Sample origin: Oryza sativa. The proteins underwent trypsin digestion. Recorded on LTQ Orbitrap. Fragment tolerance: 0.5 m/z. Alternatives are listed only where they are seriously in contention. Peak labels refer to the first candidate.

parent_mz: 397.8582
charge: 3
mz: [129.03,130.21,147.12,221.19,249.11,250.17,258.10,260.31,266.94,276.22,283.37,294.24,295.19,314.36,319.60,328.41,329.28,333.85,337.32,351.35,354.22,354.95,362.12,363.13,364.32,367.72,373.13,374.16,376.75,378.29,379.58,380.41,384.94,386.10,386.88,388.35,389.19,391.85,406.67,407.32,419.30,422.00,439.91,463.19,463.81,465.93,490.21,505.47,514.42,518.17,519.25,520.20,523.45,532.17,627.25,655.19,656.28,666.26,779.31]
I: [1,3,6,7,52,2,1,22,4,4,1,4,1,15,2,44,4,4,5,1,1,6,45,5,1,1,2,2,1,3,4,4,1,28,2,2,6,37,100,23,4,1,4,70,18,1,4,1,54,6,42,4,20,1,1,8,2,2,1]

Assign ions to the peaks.
147.12 → y1 +K
519.25 → y4 +PC(+57.02)D
378.29 → y6++ +VH
406.67 → y7++ +G
463.19 → y8++ +L
337.32 → b6++
386.10 → b7++ +P
523.45 → b9++ +C(+57.02)D
249.11 → b2-H2O
362.12 → b3-H2O
419.30 → b4-H2O
514.42 → b9-H2O++
328.41 → y5++ or b6-H2O++
391.85 → precursor-H2O+++
363.13 → b3-H2O M+1
520.20 → y4 M+1

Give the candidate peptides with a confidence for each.
1) EHLGVHPC(+57.02)DK: 99%

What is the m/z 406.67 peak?
m/z 406.67 = y7++; the last 7 residues (GVHPCDK), charge 2+.

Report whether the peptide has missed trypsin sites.
None present.